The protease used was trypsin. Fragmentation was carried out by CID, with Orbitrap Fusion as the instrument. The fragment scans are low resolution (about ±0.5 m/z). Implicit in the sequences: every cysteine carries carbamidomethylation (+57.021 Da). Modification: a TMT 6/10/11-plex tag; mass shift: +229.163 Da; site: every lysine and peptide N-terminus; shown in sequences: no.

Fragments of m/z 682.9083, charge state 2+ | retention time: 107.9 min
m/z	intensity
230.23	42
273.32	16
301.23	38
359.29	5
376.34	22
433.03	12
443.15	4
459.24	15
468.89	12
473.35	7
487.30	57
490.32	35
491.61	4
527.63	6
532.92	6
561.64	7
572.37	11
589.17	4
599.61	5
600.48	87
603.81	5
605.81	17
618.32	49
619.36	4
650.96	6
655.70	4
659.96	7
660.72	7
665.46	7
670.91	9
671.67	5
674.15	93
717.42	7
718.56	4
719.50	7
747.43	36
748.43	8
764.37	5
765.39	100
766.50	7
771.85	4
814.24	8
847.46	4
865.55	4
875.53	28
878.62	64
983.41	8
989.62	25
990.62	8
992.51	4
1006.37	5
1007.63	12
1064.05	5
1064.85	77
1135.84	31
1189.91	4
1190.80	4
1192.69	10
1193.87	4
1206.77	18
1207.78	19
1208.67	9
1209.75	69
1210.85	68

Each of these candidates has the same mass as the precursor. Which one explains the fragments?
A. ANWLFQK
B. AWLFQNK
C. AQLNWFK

AWLFQNK, labeled B.

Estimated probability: 0.99
Interpreted peaks: 376.34: y1+, 490.32: y2+, 618.32: y3+, 765.39: y4+, 878.62: y5+, 532.92: y6++, 301.23: b1+, 487.30: b2+, 600.48: b3+, 747.43: b4+, 875.53: b5+, 989.62: b6+, 359.29: y1-NH3+, 473.35: y2-NH3+, 273.32: a1+, 459.24: a2+, 572.37: a3+, 719.50: a4+, 674.15: precursor-H2O++, 619.36: y3+ isotope, 766.50: y4+ isotope, 990.62: b6+ isotope